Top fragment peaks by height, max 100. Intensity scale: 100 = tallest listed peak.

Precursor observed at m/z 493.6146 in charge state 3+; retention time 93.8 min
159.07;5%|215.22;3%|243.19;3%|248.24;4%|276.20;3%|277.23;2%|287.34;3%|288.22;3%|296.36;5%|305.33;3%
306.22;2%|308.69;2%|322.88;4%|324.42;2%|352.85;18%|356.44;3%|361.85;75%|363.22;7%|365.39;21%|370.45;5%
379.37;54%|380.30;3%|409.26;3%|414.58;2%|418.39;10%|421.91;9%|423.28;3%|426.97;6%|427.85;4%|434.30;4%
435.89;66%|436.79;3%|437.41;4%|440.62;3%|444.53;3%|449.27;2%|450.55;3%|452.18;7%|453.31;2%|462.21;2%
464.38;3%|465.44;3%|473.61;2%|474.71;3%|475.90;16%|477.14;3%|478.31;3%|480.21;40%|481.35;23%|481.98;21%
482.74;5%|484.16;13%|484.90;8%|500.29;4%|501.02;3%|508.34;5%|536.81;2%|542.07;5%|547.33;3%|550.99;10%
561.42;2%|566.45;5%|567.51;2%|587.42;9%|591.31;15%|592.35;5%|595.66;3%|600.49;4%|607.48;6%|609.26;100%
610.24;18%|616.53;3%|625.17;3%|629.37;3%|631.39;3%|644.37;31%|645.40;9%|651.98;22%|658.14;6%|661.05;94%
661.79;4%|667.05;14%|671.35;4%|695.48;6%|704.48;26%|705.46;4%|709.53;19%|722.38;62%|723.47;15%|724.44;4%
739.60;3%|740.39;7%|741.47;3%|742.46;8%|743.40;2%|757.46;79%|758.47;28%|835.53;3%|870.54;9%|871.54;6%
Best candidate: ASFKPLLLETMTK
Posterior probability: 0.99
Mods: none
Error: +0.4 ppm
Matched intensity: 70%
Bonds covered: 11 of 12
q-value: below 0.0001
Taxon: Magallana gigas
Fragment ions: b2 = 159.07, y2 = 248.24, y6-H2O++ = 352.85, y6++ = 361.85, b7++ = 379.37, y7++ = 418.39, b4 = 434.30, b8++ = 435.89, y4-H2O = 462.21, y4 = 480.21, b10++ = 550.99, y10++ = 587.42, y5-H2O = 591.31, y5 = 609.26, y5 13C = 610.24, b6 = 644.37, b6 13C = 645.40, y11-H2O++ = 651.98, y11++ = 661.05, b12++ = 667.05, y12++ = 704.48, y6 = 722.38, y6 13C = 723.47, b7 = 757.46, b7 13C = 758.47, y7 = 835.53, b8 = 870.54, b8 13C = 871.54

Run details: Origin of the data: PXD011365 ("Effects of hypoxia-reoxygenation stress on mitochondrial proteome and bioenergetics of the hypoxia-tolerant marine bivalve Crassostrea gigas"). The origin of the sample is Magallana gigas. Sample conditions: material: gill mitochondria; extract: phosphoprotein-enriched mitochondrial proteins. Proteolytic enzyme: trypsin. Fragmented by CID. MS2 resolution: low (0.5 m/z tolerance).